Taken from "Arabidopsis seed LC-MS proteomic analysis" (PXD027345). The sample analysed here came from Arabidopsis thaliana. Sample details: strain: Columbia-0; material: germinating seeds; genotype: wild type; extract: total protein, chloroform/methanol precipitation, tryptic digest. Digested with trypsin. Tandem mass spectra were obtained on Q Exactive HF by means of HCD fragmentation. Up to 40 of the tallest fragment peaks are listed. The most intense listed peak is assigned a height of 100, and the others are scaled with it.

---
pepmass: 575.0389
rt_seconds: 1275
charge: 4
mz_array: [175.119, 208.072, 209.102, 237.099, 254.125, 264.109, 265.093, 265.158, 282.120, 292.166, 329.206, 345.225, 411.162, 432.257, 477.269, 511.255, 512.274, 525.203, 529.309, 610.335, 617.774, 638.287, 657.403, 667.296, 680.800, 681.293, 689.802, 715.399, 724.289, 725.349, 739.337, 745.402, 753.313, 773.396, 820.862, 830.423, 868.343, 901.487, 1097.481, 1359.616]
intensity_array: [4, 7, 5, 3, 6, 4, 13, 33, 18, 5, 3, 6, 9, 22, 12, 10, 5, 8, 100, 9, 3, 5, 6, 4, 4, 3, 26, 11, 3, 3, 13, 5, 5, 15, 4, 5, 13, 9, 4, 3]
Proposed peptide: [Carbamidomethyl]-SHENIDDPARADVYKPSLGR
Match confidence: very low, 35%
Lower-ranked matches: SH[Carbamidomethyl]ENIDDPARADVYKPSLGR [very low, 35%]
These differ only in where the modification sits.
Observed mass: 2296.126 Da
Labelled peaks for the first candidate: 175.119 y1, 254.125 a2, 264.109 b2-H2O, 265.158 y5(2+), 282.120 b2, 292.166 internal-YK, 329.206 y6(2+), 345.225 y3, 411.162 b3, 432.257 y4, 477.269 y13(3+), 525.203 b4, 529.309 y5, 610.335 internal-PARADV, 638.287 b5, 657.403 y6, 680.800 b12-H2O(2+), 681.293 b12-NH3(2+), 689.802 b12(2+), 715.399 y13(2+), 739.337 b13(2+), 753.313 b6, 820.862 b14(2+), 830.423 y15(2+), 868.343 b7